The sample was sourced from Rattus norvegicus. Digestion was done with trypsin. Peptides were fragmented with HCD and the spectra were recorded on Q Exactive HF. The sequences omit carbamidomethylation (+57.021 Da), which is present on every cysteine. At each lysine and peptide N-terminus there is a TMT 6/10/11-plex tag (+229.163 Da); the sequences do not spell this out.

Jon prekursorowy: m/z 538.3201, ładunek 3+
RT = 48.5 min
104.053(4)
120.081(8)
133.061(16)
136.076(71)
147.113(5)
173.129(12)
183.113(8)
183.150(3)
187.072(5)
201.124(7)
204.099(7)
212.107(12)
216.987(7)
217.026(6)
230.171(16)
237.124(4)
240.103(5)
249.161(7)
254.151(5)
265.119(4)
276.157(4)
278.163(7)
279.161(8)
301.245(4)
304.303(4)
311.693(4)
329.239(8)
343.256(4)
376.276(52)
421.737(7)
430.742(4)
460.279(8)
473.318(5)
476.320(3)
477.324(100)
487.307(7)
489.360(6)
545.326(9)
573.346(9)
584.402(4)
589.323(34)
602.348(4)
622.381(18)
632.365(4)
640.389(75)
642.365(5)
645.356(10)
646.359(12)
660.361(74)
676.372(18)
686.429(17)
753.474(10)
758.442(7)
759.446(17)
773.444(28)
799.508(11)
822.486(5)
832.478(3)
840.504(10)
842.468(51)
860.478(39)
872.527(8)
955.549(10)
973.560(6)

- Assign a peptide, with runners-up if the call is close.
    VMEALSLYTK, probability 99%

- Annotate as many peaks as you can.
  y1	376.276
y2	477.324
y3	640.389
y4	753.474
y5	840.504
b1	329.239
b2	460.279
b3	589.323
b4	660.361
b5	773.444
b6	860.478
b7	973.560
y3-18	622.381
y3-18^2	311.693
b6-18	842.468
b7-18	955.549
a1	301.245
a4	632.365
a6	832.478
internal LS-28	173.129
internal LS-18	183.113
internal LS	201.124
internal YT-28	237.124
internal YT	265.119
imm(M)	104.053
imm(Y)	136.076
whole tag	230.171

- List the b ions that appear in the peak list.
  b1, b2, b3, b4, b5, b6 and b7.